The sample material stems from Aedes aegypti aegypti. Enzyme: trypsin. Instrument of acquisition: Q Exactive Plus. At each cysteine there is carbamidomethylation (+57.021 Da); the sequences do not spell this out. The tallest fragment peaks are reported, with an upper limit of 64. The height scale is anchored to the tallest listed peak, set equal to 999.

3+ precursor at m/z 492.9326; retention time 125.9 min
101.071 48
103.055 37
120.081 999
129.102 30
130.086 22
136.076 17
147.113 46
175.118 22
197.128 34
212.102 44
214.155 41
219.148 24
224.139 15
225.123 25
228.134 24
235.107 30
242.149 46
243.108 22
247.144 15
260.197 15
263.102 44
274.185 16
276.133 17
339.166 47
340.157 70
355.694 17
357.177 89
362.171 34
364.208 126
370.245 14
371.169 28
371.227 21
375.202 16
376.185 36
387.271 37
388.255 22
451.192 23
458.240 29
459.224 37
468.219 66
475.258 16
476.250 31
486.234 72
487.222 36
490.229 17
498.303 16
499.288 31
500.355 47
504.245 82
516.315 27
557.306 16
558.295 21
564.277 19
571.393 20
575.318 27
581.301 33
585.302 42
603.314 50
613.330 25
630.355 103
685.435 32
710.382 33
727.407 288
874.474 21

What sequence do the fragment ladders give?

Converting the precursor at m/z 492.9326 (3+) to neutral mass gives 1475.776 Da.

y ladder from the C-terminus, baseline water + proton = 19.018:
y1 147.113: +128.095 = K
y2 260.197: +113.084 = L/I
y3 388.255: +128.058 = Q
y4 516.315: +128.060 = Q
y5 630.355: +114.040 = N
y6 727.407: +97.052 = P
y7 874.474: +147.067 = F
What is left from the last y ion to MH+: 602.31 = a gap (residues unknown)

b series read N-terminus first; origin at a proton (1.007):
b2 242.149: +241.142 = possibly L/I + Q (order not shown)
b3 357.177: +115.028 = D
b4 504.245: +147.068 = F
b5 603.314: +99.069 = V

What the steps support is (241.142 Da)DFVFPNQQLK; they leave the rest open. Each L may be isoleucine.

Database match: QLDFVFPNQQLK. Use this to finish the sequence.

QL accounts for the 241.142 gap (calc. 241.143).
Calculated mass 1475.777 Da; observed 1475.776 Da.

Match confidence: confident, 99%
Interpreted peaks: {"147.113": "y1", "260.197": "y2", "388.255": "y3", "516.315": "y4", "630.355": "y5", "727.407": "y6", "364.208": "y6^2", "874.474": "y7", "242.149": "b2", "357.177": "b3", "504.245": "b4", "603.314": "b5", "129.102": "y1-18", "130.086": "y1-17", "370.245": "y3-18", "371.227": "y3-17", "498.303": "y4-18", "499.288": "y4-17", "613.330": "y5-17", "710.382": "y6-17", "355.694": "y6-17^2", "224.139": "b2-18", "225.123": "b2-17", "339.166": "b3-18", "486.234": "b4-18", "487.222": "b4-17", "585.302": "b5-18", "101.071": "a1", "214.155": "a2", "476.250": "a4", "575.318": "a5", "212.102": "int(PN)", "219.148": "int(FV-28)", "235.107": "int(DF-28)", "243.108": "int(NQ)", "247.144": "int(FV)", "263.102": "int(DF)", "362.171": "int(DFV)", "371.169": "int(NQQ)", "376.185": "int(LDF)", "458.240": "int(VFPN)", "468.219": "int(PNQQ)", "475.258": "int(LDFV)", "581.301": "int(PNQQL)", "120.081": "Imm-F"}